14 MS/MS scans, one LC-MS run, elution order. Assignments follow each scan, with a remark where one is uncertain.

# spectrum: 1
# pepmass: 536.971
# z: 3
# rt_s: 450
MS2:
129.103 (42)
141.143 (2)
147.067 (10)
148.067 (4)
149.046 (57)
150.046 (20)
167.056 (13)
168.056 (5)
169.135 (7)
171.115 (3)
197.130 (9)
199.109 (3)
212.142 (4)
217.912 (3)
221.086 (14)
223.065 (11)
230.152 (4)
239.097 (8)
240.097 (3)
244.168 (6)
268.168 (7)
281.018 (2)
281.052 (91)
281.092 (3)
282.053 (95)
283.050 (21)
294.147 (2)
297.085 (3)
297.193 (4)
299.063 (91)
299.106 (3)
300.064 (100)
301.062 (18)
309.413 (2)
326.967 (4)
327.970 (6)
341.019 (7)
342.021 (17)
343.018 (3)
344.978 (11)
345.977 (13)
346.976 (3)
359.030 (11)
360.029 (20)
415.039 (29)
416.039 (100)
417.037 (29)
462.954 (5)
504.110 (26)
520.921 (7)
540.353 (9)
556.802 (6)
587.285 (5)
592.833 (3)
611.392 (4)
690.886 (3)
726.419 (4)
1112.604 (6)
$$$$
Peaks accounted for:
129.103 → y1-H2O
212.142 → b2-H2O
230.152 → b2
244.168 → y2
540.353 → y5
556.802 → y11++
611.392 → y6
726.419 → y7
1112.604 → y11
Best hit: TKPVAPTSTDAPAKPK, 85%
Monoisotopic mass: 1607.8883 Da
Cleavage: one end was not made by the enzyme

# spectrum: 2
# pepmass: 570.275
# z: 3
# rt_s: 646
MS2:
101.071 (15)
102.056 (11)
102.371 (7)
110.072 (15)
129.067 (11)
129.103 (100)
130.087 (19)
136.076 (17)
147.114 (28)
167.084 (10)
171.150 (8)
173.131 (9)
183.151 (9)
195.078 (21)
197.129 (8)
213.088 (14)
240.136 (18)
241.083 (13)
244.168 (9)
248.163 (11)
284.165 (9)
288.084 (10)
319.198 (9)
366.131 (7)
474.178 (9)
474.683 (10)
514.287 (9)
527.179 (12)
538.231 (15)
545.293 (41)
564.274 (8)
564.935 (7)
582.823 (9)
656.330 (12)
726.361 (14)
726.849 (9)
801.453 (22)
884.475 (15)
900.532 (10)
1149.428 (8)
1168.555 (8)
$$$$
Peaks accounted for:
101.071 → a1
102.056 → imm. E
129.103 → y1-H2O
130.087 → y1-NH3
136.076 → imm. Y
147.114 → y1
241.083 → b2-NH3
248.163 → y2
288.084 → int N[Deamidated]GD
319.198 → y3
527.179 → b5-H2O
545.293 → y5
564.274 → parent-H2O+++
582.823 → y10++
656.330 → y6-NH3
726.361 → y13++
801.453 → y7
900.532 → y8
Best hit: QEN[Deamidated]GDYTVKQPEATK, 90%
Monoisotopic mass: 1707.7952 Da

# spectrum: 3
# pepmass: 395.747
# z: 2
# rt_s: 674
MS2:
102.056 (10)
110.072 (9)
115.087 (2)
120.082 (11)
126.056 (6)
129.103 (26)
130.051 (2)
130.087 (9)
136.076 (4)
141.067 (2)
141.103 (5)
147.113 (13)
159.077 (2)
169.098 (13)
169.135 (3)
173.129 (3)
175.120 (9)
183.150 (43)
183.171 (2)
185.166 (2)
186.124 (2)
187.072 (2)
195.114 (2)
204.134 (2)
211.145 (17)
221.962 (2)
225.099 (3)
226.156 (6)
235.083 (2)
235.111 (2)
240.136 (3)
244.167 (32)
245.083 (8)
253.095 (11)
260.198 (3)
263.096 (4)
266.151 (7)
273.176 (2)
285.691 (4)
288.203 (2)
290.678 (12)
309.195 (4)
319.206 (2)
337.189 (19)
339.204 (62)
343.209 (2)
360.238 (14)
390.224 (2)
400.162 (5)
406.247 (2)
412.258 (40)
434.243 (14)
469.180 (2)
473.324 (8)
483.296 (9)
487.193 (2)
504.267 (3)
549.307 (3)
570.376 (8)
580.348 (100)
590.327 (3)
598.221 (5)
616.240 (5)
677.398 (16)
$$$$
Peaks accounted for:
129.103 → y1-H2O
130.087 → y1-NH3
141.103 → int PA-CO
147.113 → y1
169.098 → int PA
183.150 → a2
195.114 → int PP
211.145 → b2
226.156 → y2-H2O
240.136 → int APA
244.167 → y2
266.151 → int PPA
290.678 → y6++
337.189 → int PAPA
339.204 → y7++
412.258 → y4
434.243 → int PPAPA
483.296 → y5
580.348 → y6
677.398 → y7
Best hit: LPPAPAPK, 99%
Monoisotopic mass: 789.4749 Da
Cleavage: one end was not made by the enzyme

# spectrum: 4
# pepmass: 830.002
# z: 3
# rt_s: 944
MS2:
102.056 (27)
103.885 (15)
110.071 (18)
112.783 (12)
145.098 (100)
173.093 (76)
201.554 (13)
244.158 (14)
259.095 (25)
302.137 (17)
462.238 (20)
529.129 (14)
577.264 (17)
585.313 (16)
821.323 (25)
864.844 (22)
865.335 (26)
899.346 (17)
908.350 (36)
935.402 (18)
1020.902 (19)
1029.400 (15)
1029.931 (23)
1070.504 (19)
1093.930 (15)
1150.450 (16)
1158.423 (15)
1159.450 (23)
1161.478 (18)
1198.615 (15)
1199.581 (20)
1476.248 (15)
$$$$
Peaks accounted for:
102.056 → imm. E
145.098 → a2
173.093 → b2
259.095 → int EE
302.137 → b3
462.238 → y4
577.264 → y5
821.323 → y7
864.844 → y16++
899.346 → y17-H2O++
908.350 → y17++
1020.902 → y19-NH3++
1029.400 → y19++
1093.930 → y20++
1161.478 → y10
Best hit: TAEEELSSGGEQSPENEDDNNSK and a sodium ion in place of a proton (+21.982 Da), position not fixed by the fragments, 40%

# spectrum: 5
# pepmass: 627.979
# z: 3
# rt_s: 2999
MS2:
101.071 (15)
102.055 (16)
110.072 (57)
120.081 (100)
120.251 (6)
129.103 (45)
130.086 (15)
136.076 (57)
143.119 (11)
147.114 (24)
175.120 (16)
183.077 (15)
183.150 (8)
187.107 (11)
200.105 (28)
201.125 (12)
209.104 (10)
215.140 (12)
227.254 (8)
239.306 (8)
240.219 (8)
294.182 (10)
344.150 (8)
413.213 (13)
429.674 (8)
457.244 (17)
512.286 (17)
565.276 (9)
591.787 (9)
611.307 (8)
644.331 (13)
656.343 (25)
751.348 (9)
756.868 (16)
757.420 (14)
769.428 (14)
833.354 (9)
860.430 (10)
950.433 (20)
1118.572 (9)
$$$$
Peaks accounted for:
101.071 → imm. Q
102.055 → imm. E
110.072 → imm. H
120.081 → imm. F
129.103 → y1-H2O
130.086 → y1-NH3
136.076 → imm. Y
147.114 → y1
183.077 → b2-NH3
200.105 → b2
209.104 → int AH
294.182 → y2
457.244 → y3
656.343 → y5
756.868 → y12++
769.428 → y6
950.433 → b9
1118.572 → y9
Best hit: AQVAHQEGEYLAQYFK, 99%
Monoisotopic mass: 1880.9057 Da
Cleavage: one end was not made by the enzyme

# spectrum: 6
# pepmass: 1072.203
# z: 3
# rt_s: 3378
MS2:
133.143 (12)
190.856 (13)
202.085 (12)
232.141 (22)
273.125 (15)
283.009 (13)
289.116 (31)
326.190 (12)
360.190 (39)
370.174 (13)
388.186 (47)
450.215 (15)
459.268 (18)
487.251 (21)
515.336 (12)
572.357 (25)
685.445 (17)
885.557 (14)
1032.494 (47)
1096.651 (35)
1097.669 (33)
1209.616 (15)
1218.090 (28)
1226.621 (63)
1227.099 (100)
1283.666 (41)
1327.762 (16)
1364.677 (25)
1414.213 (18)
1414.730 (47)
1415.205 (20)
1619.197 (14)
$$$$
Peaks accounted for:
202.085 → int SGG
232.141 → y2
289.116 → b3
360.190 → a4
370.174 → b4-H2O
388.186 → b4
450.215 → int PSQH
459.268 → y4
487.251 → b5
572.357 → y5
685.445 → y6
885.557 → y8
1096.651 → y10
1218.090 → y25-NH3++
1364.677 → y27++
1414.213 → y28++
Best hit: SSNVVYLPSQHSGGGNSESSGSPNSLLLNIGR, 90%
Monoisotopic mass: 3213.5650 Da
Cleavage: one end was not made by the enzyme

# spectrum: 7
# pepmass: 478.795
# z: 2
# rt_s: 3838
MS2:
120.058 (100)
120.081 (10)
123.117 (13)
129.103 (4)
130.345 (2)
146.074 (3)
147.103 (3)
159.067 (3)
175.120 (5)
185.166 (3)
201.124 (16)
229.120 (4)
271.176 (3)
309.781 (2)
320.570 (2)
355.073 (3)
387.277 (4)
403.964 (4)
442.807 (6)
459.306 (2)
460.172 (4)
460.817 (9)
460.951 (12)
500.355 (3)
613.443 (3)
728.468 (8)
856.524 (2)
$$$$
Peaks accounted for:
175.120 → y1
201.124 → a2
229.120 → b2
271.176 → y2-NH3
387.277 → y3
500.355 → y4
613.443 → y5
728.468 → y6
Best hit: DIDLIVIR, 99%
Monoisotopic mass: 955.5702 Da
Cleavage: one end was not made by the enzyme

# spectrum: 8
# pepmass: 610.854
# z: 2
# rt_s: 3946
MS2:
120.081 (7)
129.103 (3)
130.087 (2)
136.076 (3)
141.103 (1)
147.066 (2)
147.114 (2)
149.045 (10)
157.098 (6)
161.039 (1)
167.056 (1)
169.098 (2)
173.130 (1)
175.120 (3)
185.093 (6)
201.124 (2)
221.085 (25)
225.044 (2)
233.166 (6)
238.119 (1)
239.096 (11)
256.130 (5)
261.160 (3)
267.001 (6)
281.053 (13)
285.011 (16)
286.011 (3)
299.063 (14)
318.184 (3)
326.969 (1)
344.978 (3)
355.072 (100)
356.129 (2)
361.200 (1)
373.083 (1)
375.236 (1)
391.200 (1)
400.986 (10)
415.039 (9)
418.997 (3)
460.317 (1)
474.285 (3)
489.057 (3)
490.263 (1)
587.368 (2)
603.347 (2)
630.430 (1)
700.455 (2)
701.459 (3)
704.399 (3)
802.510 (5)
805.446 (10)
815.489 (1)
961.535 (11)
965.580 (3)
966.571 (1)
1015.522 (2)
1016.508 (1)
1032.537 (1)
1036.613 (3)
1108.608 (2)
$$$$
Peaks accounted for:
129.103 → y1-H2O
130.087 → y1-NH3
136.076 → imm. Y
147.114 → y1
157.098 → a2
185.093 → b2
238.119 → b3-H2O
256.130 → b3
460.317 → y4
474.285 → y9-H2O++
630.430 → y6
701.459 → y7
802.510 → y8
965.580 → y9
1036.613 → y10
Best hit: SPAYTAAVSLLK, 90%
Monoisotopic mass: 1219.6812 Da
Cleavage: one end was not made by the enzyme

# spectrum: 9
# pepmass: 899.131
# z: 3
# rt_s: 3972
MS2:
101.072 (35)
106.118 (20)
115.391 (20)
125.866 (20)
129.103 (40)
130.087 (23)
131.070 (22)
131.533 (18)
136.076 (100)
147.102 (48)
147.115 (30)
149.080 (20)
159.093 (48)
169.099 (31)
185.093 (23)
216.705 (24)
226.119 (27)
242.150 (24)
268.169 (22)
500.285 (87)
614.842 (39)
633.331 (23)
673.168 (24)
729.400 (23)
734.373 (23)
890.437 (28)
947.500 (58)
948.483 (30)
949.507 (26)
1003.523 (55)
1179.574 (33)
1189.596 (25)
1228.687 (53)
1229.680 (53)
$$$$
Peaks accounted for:
101.072 → imm. Q
129.103 → y1-H2O
130.087 → y1-NH3
136.076 → imm. Y
147.115 → y1
159.093 → imm. W
169.099 → int PA
226.119 → int PQ
242.150 → int AIG
500.285 → y4
614.842 → y11++
890.437 → b8
947.500 → y8
1003.523 → b9
1189.596 → b10
1228.687 → y11
1229.680 → y11 M+1
Best hit: KTGVM[Oxidation]DIELWNYPAIGYNLPQQK at M+1, 90%
Monoisotopic mass: 2693.3523 Da

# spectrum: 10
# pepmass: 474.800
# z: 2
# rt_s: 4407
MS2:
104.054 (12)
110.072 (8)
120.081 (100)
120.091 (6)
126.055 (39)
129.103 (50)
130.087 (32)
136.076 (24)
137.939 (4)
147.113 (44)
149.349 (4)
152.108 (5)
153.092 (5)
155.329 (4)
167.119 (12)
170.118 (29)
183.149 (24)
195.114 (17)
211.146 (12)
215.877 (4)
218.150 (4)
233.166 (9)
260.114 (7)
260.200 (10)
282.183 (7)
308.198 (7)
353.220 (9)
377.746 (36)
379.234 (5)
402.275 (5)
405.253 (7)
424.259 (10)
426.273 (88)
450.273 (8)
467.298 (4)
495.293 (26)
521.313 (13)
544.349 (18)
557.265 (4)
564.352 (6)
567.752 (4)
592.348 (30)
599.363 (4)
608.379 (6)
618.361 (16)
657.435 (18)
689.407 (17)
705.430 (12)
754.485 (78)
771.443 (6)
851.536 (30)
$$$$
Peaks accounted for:
129.103 → y1-H2O
130.087 → y1-NH3
147.113 → y1
167.119 → a2
183.149 → int PI-CO
195.114 → b2
211.146 → int PI
260.200 → y2
282.183 → int PIA
308.198 → int PPI
353.220 → int PIAA
377.746 → y8++
379.234 → int PPIA
402.275 → y4
405.253 → b4
424.259 → int PIAAA
426.273 → y9++
450.273 → int PPIAA
495.293 → int PIAAAA
521.313 → int PPIAAA
544.349 → y6
618.361 → b7
657.435 → y7
689.407 → b8
754.485 → y8
851.536 → y9
Best hit: PPPIAAAAIK, 99%
Monoisotopic mass: 947.5804 Da
Cleavage: one end was not made by the enzyme

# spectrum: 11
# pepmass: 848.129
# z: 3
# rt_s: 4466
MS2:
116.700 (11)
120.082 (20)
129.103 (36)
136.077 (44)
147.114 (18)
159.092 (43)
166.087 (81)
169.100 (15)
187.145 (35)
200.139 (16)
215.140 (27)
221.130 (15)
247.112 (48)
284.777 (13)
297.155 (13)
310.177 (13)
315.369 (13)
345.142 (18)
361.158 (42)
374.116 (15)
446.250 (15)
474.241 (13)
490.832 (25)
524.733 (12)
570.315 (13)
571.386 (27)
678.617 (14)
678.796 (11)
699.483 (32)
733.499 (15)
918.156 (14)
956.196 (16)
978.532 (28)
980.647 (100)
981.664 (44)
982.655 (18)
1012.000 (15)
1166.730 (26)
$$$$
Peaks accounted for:
129.103 → y1-H2O
147.114 → y1
159.092 → imm. W
169.100 → int PA
187.145 → int LT-CO
215.140 → int LT
247.112 → b2
345.142 → int QSE
361.158 → b3
474.241 → b4
490.832 → y9++
571.386 → y5
699.483 → y6
978.532 → y18++
980.647 → y9
1166.730 → y10
Best hit: VM[Oxidation]NLLSDAAQSETWPAIKPLLTK, 90%
Monoisotopic mass: 2541.3513 Da
Cleavage: one end was not made by the enzyme

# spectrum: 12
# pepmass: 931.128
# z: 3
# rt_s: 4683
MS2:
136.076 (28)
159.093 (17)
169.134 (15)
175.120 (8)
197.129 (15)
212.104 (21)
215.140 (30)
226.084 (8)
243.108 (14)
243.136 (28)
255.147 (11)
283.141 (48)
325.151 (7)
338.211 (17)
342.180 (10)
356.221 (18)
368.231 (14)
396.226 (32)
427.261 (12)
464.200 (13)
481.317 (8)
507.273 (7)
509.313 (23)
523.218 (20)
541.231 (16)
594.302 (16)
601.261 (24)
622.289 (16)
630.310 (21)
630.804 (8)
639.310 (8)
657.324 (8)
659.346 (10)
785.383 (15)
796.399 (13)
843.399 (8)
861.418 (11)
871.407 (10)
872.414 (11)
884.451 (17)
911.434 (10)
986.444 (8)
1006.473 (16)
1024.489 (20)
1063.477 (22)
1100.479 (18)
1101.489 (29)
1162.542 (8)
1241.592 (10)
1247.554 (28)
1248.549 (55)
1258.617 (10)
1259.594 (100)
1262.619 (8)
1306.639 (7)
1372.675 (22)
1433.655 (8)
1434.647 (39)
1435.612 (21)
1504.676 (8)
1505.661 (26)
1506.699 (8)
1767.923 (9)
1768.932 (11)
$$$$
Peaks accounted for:
136.076 → imm. Y
212.104 → int PGG
226.084 → b2-NH3
243.108 → b2
283.141 → int PGGA
325.151 → b3-NH3
342.180 → b3
396.226 → int PGGAI
464.200 → y4
509.313 → int PGGAIL
541.231 → b5-NH3
601.261 → y5
630.310 → y11++
639.310 → b6-H2O
657.324 → b6
659.346 → int PVYDAI
785.383 → y7
843.399 → b8-H2O
861.418 → b8
884.451 → y17++
1006.473 → b9-H2O
1024.489 → b9
1063.477 → y9
1162.542 → y10
1241.592 → y11-H2O
1259.594 → y11
1372.675 → y12
1767.923 → y17
1768.932 → y17 M+1
Best hit: QNVDTVFGYPGGAILPVYDAIHN[Deamidated]SDK, 80%

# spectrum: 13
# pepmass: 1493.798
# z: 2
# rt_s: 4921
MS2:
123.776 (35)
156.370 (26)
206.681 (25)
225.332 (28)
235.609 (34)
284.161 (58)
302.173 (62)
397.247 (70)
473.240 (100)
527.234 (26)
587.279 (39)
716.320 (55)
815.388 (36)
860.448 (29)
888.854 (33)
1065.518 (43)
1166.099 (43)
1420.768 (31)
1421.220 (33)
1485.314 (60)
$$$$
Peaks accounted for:
284.161 → b3-H2O
302.173 → b3
397.247 → b4-H2O
473.240 → y4
587.279 → y5
716.320 → y6
815.388 → y7
1065.518 → y9
Best hit: SITLLGAGTGINPLYQLAHHIVENPNDK at M+1, 50% or SITLLGAGTGINPLYQ[Deamidated]LAHHIVENPNDK, 5%
Either deamidation, or the instrument picked a heavier isotope.

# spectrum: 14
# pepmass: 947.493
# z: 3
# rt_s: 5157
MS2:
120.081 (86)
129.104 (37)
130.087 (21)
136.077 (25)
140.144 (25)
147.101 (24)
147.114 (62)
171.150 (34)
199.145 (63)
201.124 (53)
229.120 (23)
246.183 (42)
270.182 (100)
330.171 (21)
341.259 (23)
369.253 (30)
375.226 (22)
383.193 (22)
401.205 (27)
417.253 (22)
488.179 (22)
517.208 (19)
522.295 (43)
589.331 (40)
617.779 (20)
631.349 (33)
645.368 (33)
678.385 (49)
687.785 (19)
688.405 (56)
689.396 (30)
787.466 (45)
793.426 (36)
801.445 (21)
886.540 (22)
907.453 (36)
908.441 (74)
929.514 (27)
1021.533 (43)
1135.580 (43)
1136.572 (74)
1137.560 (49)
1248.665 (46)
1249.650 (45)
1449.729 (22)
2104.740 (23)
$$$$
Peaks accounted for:
120.081 → imm. F
129.104 → y1-H2O
130.087 → y1-NH3
147.114 → y1
171.150 → a2
199.145 → b2
201.124 → int IS
229.120 → int DL
246.183 → y2
270.182 → b3
341.259 → a4
369.253 → b4
375.226 → y3
417.253 → int VAVF
522.295 → y4
631.349 → b6
678.385 → y6
793.426 → y7
801.445 → b8
908.441 → y8
1021.533 → y9
1136.572 → y10
1249.650 → y11
1449.729 → y13
Best hit: VVAVFDLGGGTFDISILDIDN[Deamidated]GVFEVK, 99%
Monoisotopic mass: 2839.4531 Da

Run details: The material is from Saccharomyces cerevisiae. Experimental condition: material: mitochondria; genotype: fmp40 deletion; method: Orbitrap Exploris 480, DDA positive mode. The peptides result from digestion with trypsin. Precursors were fragmented using HCD.